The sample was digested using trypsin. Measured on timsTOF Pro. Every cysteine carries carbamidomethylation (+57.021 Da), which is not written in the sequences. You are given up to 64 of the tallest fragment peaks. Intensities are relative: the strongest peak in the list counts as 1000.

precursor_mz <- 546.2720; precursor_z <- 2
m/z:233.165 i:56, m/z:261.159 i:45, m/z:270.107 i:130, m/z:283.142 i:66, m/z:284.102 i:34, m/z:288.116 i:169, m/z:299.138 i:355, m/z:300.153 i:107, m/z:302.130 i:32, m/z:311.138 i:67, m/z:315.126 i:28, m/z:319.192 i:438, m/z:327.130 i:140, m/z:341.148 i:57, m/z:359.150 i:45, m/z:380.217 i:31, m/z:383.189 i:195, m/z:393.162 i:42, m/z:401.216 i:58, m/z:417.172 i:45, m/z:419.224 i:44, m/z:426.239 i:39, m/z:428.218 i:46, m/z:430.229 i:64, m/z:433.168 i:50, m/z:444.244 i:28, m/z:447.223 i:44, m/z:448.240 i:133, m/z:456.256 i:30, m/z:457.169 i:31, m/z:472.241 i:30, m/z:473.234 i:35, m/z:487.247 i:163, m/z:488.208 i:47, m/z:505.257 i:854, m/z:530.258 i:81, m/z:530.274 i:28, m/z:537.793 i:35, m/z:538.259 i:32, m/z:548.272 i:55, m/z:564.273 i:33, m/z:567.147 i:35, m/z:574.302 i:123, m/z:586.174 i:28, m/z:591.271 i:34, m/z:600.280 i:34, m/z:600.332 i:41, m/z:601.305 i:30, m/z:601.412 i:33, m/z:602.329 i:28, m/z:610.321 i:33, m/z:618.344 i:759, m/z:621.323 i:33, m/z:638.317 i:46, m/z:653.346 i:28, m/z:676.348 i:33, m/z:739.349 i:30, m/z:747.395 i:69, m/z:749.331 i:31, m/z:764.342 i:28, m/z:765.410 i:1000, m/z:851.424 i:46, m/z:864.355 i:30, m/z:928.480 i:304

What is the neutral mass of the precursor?
1090.529 Da, where the mass equals 2 times (m/z − 1.00728).

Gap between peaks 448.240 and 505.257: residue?
Peak-to-peak difference 57.017; matches glycine (G), residue mass 57.021.

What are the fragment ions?
765.410 y7; 505.257 y5; 618.344 y6; 319.192 y3; 299.138 a2; 928.480 y8; 288.116 internal-GET; 487.247 y5-H2O; 327.130 b2; 448.240 y4; 270.107 internal-GET-H2O; 300.153 internal-IGE; 747.395 y7-H2O; 311.138 internal-YF; 283.142 internal-YF-CO; 430.229 y4-H2O; 233.165 internal-FI-CO; 261.159 internal-FI; 447.223 internal-FIGE; 600.332 y6-H2O

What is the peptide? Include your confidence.
YYFIGETAK
How sure: 99%

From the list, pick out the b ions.
b2.

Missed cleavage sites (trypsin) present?
None.

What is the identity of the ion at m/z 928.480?
That's y8 at m/z 928.480, in other words the last 8 residues (YFIGETAK), charge 1+.

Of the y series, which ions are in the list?
y3, y4, y5, y6, y7 and y8.